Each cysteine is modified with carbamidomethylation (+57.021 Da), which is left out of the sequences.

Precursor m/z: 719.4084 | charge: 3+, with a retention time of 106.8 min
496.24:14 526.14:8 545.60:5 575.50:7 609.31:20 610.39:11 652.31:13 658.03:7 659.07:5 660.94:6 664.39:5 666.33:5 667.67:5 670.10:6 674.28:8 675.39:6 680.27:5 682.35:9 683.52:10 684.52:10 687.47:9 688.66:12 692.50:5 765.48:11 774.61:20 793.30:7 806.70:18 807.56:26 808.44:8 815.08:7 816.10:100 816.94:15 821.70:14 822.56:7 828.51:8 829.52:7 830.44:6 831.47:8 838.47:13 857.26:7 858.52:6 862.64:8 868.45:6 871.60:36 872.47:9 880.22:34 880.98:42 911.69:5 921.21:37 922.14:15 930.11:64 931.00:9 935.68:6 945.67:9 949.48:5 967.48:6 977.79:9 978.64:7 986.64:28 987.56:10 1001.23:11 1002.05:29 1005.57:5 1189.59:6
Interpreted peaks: 496.24 y(4) | 609.31 y(5) | 838.47 y(7) | 967.48 y(8) | 816.10 y(14)^2+ | 880.22 y(15)^2+ | 930.11 y(16)^2+ | 986.64 y(17)^2+ | 526.14 b(5) | 1005.57 b(9) | 1189.59 b(11) | 774.61 b(14)^2+ | 949.48 y(8)-H2O | 871.60 y(15)-H2O^2+ | 921.21 y(16)-H2O^2+ | 858.52 b(8)-H2O | 765.48 b(14)-H2O^2+ | 682.35 a(7) | 610.39 y(5) isotope
Proposed peptides:
- ALIVEPSR[Label:13C(6)15N(4)]ELAEQTLNNIK[Label:13C(6)15N(2)] - confident
PTMs: a heavy SILAC label on R8 and a heavy SILAC label on K19; Calculated mass: 2155.1968 Da; Precursor mass error: +3.1 ppm; Share of listed intensity explained: 49%; Bonds covered: 9 of 18; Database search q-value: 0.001; Precursor neutral mass: 2155.203 Da; Order not shown by the fragments: A1-L2, P6-E9, L10-A11, Q13-T14, N16-K19

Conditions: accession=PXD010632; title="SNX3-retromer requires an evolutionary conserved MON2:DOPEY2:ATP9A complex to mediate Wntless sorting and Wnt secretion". Biological source: Homo sapiens. Sample conditions: strain: RPE-1; material: cell lysate; extract: GFP nanotrap immunoprecipitation; silac channels: GFP (light), GFP-SNX3 (medium), GFP-SNX12 (heavy). Protein cleavage by trypsin. Setup: LTQ Orbitrap Velos, CID. The fragment scans are low resolution (about ±0.5 m/z).